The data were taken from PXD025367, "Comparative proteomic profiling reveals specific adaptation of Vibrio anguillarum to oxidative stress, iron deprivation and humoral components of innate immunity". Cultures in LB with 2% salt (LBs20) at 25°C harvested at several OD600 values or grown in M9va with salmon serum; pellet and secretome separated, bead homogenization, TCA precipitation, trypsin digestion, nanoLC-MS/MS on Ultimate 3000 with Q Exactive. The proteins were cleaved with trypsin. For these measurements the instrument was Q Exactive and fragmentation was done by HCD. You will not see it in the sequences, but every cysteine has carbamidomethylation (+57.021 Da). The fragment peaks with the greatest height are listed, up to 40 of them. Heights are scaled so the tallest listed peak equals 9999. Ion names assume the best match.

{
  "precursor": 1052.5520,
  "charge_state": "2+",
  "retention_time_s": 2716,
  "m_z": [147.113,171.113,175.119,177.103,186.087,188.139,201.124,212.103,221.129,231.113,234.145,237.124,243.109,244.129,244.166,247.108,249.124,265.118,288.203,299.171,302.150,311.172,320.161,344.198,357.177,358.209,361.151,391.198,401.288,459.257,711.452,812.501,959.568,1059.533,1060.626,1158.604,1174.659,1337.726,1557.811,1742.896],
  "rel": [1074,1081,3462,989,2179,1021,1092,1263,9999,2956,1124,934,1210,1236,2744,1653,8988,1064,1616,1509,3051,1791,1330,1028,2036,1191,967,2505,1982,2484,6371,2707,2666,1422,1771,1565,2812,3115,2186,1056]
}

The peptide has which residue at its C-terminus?
R (arginine).

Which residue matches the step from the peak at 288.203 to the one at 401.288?
The difference is 113.085, which corresponds to leucine or isoleucine (L/I), residue mass 113.084.

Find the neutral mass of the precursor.
Take the m/z, subtract 1.00728, multiply what remains by 2, and you get 2103.089 Da.

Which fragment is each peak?
y1 (175.12); y2 (288.20); y3 (401.29); y6 (711.45); y7 (812.50); y8 (959.57); y10 (1174.66); y11 (1337.73); y13 (1557.81); y15 (1742.90); b2 (249.12); b2-H2O (231.11); b3-H2O (344.20); a2 (221.13); internal-IG (171.11); internal-GQ (186.09); internal-PN (212.10); internal-GQG (243.11); internal-IGQ (299.17); internal-PNV (311.17)

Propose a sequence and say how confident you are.
TFIGQGYYNTFTPNVILR (prob. 99%)

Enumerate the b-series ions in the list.
b2.